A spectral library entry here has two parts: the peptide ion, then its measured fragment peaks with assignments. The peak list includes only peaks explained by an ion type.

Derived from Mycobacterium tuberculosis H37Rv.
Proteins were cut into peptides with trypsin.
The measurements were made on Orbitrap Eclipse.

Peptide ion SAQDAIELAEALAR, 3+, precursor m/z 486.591
112.089 6 imm. R-NH3
131.082 18 a2
158.092 8 y1-NH3
159.077 10 b2
175.119 32 y1
229.130 5 y2-NH3
246.157 25 y2
272.126 6 AEA internal
315.130 10 AQD internal
359.240 28 y3
385.211 7 LAEA internal
402.164 7 b4
429.196 9 DAIE internal
430.278 70 y4
455.190 12 b5-H2O
473.200 32 b5
541.315 8 y5-H2O
542.293 5 y5-NH3
558.286 7 a6
559.322 100 y5
569.265 7 b6-NH3
586.283 13 b6
630.359 97 y6
697.317 11 b7-H2O
698.308 6 b7-NH3
715.330 25 b7
743.445 36 y7
872.490 19 y8
Match confidence: very high, 99%

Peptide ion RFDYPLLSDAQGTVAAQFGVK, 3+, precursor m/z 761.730
120.081 14 imm. F
129.102 6 y1-H2O
136.076 8 imm. Y
147.112 6 y1
159.076 6 GT internal
201.123 6 LS internal
211.143 6 PL internal
303.203 9 y3
340.163 15 b5^2
396.707 6 b6^2
419.205 16 b3
450.270 17 y4
453.248 14 b7^2
544.302 7 y11-H2O^2
578.333 11 y5
582.269 45 b4
589.797 8 b10^2
649.368 32 y6
682.331 9 b12^2
720.405 71 y7
723.855 6 b13-H2O^2
764.406 8 a6
792.405 100 b6
819.468 39 y8
905.488 49 b7
920.519 20 y9
959.529 13 y10-H2O
977.541 65 y10
992.517 16 b8
1088.573 21 y11-NH3
1105.603 10 y11
1107.548 47 b9
1178.587 26 b10
1306.655 7 b11
Match confidence: very high, 99%

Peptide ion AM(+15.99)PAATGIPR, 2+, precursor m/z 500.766
155.081 4 b2-CH4SO
175.119 13 y1
219.080 11 b2
240.135 4 PAA internal
255.146 9 y2-NH3
272.172 6 y2
385.257 20 y3
391.731 13 y8^2
442.280 5 y4
468.769 5 precursor-CH4SO^2
511.290 3 PAATGI internal
543.327 10 y5
614.357 25 y6
685.400 14 y7
782.454 100 y8
Match confidence: very high, 99%

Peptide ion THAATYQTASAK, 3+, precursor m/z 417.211
110.071 30 imm. H
129.102 24 y1-H2O
130.086 23 y1-NH3
136.076 100 imm. Y
147.113 29 y1
211.119 8 a2
218.150 12 y2
239.114 52 b2
305.183 28 y3
310.151 34 b3
363.179 8 b4-H2O
376.220 17 y4
381.188 28 b4
464.225 34 b5-H2O
477.267 33 y5
482.236 23 b5
552.255 10 b11^2
587.310 10 y6-H2O
588.301 22 y6-NH3
605.326 10 y6
627.289 11 b6-H2O
645.297 8 b6
Match confidence: very high, 99%

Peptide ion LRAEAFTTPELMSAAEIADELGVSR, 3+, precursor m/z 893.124
120.081 100 imm. F
175.119 26 y1
418.243 37 y4
775.400 49 y7
846.436 98 y8
890.476 57 b8
959.512 65 y9
1088.564 53 y10
1116.572 43 b10
1159.592 47 y11
1229.647 40 b11
1230.630 36 y12
1317.662 35 y13
Match confidence: very high, 99%